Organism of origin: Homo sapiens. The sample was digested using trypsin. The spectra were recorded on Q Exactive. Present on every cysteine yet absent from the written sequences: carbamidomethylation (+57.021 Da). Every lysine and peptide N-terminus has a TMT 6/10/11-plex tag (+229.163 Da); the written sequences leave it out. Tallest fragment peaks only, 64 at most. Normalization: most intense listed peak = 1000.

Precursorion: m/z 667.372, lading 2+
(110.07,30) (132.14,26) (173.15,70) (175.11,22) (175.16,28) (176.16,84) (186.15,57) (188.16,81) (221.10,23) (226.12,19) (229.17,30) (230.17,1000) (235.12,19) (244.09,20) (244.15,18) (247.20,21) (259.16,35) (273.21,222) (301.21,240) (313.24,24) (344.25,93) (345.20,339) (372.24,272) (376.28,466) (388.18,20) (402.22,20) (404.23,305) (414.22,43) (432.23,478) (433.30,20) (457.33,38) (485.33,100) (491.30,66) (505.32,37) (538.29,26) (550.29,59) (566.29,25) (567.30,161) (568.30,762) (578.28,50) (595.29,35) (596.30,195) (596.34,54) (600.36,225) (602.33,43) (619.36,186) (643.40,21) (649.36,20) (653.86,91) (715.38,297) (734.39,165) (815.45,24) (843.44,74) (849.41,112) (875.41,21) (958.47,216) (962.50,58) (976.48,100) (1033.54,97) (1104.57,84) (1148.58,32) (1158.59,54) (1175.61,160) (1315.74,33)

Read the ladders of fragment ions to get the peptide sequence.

Neutral mass 1332.729 Da (precursor m/z 667.372, 2+).

y series, reading in from the C-terminus, initial value water plus a proton (19.018):
y1 376.28: +357.26 = K(+229.16)
y2 491.30: +115.02 = D
y3 619.36: +128.06 = Q
y4 734.39: +115.03 = D
y5 849.41: +115.02 = D
y6 962.50: +113.09 = L/I
y7 1033.54: +71.04 = A
Intact peptide (MH+) less the final y ion: 300.20 = A with the terminal +229.16

b-ion series, N-terminus onward, starting at 1.007 (a proton):
b1 301.21: +300.20 = A with the terminal +229.16
b2 372.24: +71.03 = A
b3 485.33: +113.09 = L/I
b4 600.36: +115.03 = D
b5 715.38: +115.02 = D
b6 843.44: +128.06 = Q
b7 958.47: +115.03 = D
Delta (MH+ - H2O - last b): 357.26 = K(+229.16)

For the matched peptide, AALDDQDK, the calculated mass is 1332.729 Da. The steps do not tell L from I, so the letters chosen there are not shown by the ladders.

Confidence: 99%
Identified fragments: 230.17 intact tag, 273.21 a1, 301.21 b1, 344.25 a2, 372.24 b2, 376.28 y1, 457.33 a3, 485.33 b3, 491.30 y2, 600.36 b4, 602.33 y3-NH3, 619.36 y3, 715.38 b5, 734.39 y4, 815.45 a6, 843.44 b6, 849.41 y5, 958.47 b7, 962.50 y6, 1033.54 y7